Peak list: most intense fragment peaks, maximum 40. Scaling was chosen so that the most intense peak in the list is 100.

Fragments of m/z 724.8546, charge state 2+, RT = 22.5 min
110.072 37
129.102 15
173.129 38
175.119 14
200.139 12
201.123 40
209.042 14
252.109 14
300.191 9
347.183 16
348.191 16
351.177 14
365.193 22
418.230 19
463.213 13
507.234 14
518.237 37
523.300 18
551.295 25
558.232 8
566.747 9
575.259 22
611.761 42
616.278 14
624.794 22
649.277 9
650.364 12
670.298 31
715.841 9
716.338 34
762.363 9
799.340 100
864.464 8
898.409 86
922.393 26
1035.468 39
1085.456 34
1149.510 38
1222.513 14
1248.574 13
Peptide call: SIVNHVEYTC[Carbamidomethyl]AR - 99%
Modifications: carbamidomethylation on C10
Formula: C61H97N19O20S
Calculated monoisotopic mass: 1447.6878 Da
Mass error: +4.7 ppm
Bond coverage: 8 of 11
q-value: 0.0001
Taxon: Toxoplasma gondii
Precursor neutral mass: 1447.695 Da
Marked peaks: 175.119 y1; 507.234 y4; 670.298 y5; 799.340 y6; 898.409 y7; 1035.468 y8; 518.237 y8²⁺; 1149.510 y9; 575.259 y9²⁺; 1248.574 y10; 624.794 y10²⁺; 201.123 b2; 300.191 b3; 551.295 b5; 650.364 b6; 566.747 y9-NH3²⁺; 616.278 y10-NH3²⁺; 173.129 a2; 523.300 a5; 715.841 parent-H2O²⁺; 716.338 parent-NH3²⁺; 252.109 internal NH; 351.177 internal VNH; 110.072 immonium H
Likely co-fragmented peptide: NIHYC[Carbamidomethyl]IADDGSGK/2 at m/z 725.32, with 365.193 b3; 463.213 y5; 649.277 y7; 762.363 y8; 922.393 y9; 1085.456 y10; 1222.513 y11

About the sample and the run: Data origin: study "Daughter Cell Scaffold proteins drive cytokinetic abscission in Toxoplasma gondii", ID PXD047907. Sample from Toxoplasma gondii GT1. Sample details: material: tachyzoites. Enzyme used for proteolysis: trypsin. Run on Q Exactive.